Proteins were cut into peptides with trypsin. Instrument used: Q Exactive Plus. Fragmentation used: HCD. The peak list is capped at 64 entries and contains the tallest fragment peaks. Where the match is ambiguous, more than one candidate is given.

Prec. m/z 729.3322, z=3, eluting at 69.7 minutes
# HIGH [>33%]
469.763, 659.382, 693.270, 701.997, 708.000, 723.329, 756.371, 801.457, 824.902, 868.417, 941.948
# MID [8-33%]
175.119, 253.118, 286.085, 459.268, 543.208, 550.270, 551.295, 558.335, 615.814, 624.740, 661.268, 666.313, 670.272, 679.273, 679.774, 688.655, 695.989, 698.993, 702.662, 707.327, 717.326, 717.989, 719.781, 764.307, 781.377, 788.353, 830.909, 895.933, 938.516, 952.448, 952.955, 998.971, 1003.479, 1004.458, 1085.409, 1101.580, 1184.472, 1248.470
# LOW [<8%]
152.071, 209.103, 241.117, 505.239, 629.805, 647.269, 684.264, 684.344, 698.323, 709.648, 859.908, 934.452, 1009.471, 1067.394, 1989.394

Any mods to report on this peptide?
Yes, the peptide is modified: acetylation on the N-terminus and oxidation on M1.

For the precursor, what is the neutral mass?
2184.975 Da. Working: subtract the proton mass 1.00728 from the m/z, then multiply by 3.

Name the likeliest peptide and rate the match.
- (ac)-M(ox)NFSHGSHEYHAATVANVR: 0.90

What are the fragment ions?
m/z 175.119: y1
m/z 459.268: y4
m/z 558.335: y5
m/z 659.382: y6
m/z 801.457: y8
m/z 938.516: y9
m/z 469.763: y9++
m/z 1101.580: y10
m/z 551.295: y10++
m/z 615.814: y11++
m/z 684.344: y12++
m/z 756.371: y14++
m/z 824.902: y15++
m/z 868.417: y16++
m/z 941.948: y17++
m/z 998.971: y18++
m/z 666.313: y18+++
m/z 1085.409: b9
m/z 543.208: b9++
m/z 1248.470: b10
m/z 624.740: b10++
m/z 693.270: b11++
m/z 764.307: b13++
m/z 859.908: y16-NH3++
m/z 286.085: b2-H2O
m/z 1067.394: b9-H2O
m/z 1184.472: b10-CH4SO
m/z 684.264: b11-H2O++
m/z 719.781: b12-H2O++
m/z 708.000: precursor-CH4SO+++
m/z 723.329: precursor-H2O+++
m/z 209.103: int. HA